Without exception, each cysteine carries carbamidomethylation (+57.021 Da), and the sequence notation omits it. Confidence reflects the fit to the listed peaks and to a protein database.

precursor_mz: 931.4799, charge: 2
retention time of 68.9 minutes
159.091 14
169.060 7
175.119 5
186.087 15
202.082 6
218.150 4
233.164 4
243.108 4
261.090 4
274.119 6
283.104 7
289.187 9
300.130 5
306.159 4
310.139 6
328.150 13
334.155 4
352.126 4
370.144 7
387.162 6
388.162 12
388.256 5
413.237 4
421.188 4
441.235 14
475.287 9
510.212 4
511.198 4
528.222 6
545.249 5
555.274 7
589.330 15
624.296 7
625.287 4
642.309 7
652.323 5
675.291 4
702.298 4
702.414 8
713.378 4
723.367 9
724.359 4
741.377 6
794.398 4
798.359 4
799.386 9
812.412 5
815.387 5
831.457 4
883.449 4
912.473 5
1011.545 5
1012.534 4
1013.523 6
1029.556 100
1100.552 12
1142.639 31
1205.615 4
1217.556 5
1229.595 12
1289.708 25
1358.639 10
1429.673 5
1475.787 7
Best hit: GQNSWFLPTEINSVAAK (prob. 99%)
Calculated monoisotopic mass: 1860.9370 Da | Precursor mass error: +4.4 ppm | Explained intensity: 69% | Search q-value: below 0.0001 | Protein: 4F2 cell-surface antigen heavy chain (SLC3A2, A0A6J2BXZ8) | Measured neutral mass: 1860.945 Da | Stretches of unproven order: G1-Q2, P8-T9, A16-K17
Fragment ions: 218.15 is y2; 289.19 is y3; 388.26 is y4; 475.29 is y5; 589.33 is y6; 702.41 is y7; 831.46 is y8; 1029.56 is y10; 1142.64 is y11; 1289.71 is y12; 1475.79 is y13; 186.09 is b2; 300.13 is b3; 387.16 is b4; 1011.55 is y10-H2O; 1012.53 is y10-NH3; 169.06 is b2-NH3; 283.10 is b3-NH3; 702.30 is b6-H2O; 815.39 is b7-H2O; 202.08 is int NS; 243.11 is int QN; 274.12 is int SW; 306.16 is int WF-CO; 310.14 is int PTE-H2O; 328.15 is int PTE; 334.16 is int WF; 388.16 is int NSW; 421.19 is int SWF; 441.24 is int LPTE; 555.27 is int PTEIN; 642.31 is int PTEINS; 159.09 is Imm-W

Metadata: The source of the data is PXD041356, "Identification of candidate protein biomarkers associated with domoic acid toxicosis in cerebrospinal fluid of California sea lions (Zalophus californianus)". The sample was obtained from Zalophus californianus. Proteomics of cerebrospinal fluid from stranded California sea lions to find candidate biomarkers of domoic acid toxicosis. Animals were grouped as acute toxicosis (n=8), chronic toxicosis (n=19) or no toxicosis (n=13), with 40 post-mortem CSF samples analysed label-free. Sample details: material: cerebrospinal fluid; setting: stranded animals in rehabilitation, collected post-mortem. The protein sample was treated with trypsin for digestion. The data come from Orbitrap Fusion Lumos.